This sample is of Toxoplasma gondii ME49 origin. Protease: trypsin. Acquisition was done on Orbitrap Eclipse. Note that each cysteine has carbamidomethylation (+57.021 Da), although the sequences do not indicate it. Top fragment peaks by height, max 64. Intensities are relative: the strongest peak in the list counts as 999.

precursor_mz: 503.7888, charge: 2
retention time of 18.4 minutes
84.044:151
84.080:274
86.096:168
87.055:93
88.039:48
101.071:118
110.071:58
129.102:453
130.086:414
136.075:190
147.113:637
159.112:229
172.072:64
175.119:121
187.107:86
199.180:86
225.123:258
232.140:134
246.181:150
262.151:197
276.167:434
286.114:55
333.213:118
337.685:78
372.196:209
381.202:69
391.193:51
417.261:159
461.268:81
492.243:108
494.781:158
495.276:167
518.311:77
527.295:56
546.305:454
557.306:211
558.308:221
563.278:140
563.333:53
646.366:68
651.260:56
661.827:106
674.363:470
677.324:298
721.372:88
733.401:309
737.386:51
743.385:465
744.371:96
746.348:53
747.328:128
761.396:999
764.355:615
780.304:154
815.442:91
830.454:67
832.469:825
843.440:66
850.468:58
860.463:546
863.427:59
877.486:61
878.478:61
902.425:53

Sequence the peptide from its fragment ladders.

The neutral mass calculated from the precursor m/z 503.7888 and charge 2+ is 1005.563 Da.

y ladder (C-terminus first), start = water + proton (19.018):
y1 147.113: +128.095 = K
y2 246.181: +99.068 = V
y3 333.213: +87.032 = S
y4 461.268: +128.055 = Q
y6 737.386: +276.118 = possibly E + F
y7 850.468: +113.082 = L/I
Final y -> MH+: 156.10 = R

b series, N-terminal residue first, counted from a proton (1.007):
b 417.261: +416.254 = an open gap
b 546.305: +129.044 = E
b 674.363: +128.058 = Q
b 761.396: +87.033 = S
b 860.463: +99.067 = V
Delta (MH+ - H2O - last b): 128.10 = K

b 417.261 plus y 737.386 differs from the neutral mass plus two protons by 147.07 = F

Matched peptide: RLFEQSVK. Calculated mass: 1005.561 Da. Telling L from I takes more than these masses.

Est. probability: 0.99
Assigned peaks:
  147.113 y1+ +K
  246.181 y2+ +V
  333.213 y3+ +S
  461.268 y4+ +Q
  737.386 y6+ +FE
  850.468 y7+ +L
  417.261 b3+ +RLF
  546.305 b4+ +E
  674.363 b5+ +Q
  337.685 b5++
  761.396 b6+ +S
  381.202 b6++
  860.463 b7+ +V
  129.102 y1-H2O+
  130.086 y1-NH3+
  743.385 b6-H2O+
  744.371 b6-NH3+
  372.196 b6-H2O++
  843.440 b7-NH3+
  518.311 a4+
  646.366 a5+
  733.401 a6+
  832.469 a7+
  494.781 precursor-H2O++
  495.276 precursor-NH3++
  159.112 int(SV-CO)
  187.107 int(SV)
  84.044 imm E-H2O
  84.080 imm K-NH3
  86.096 imm L/I
  101.071 imm Q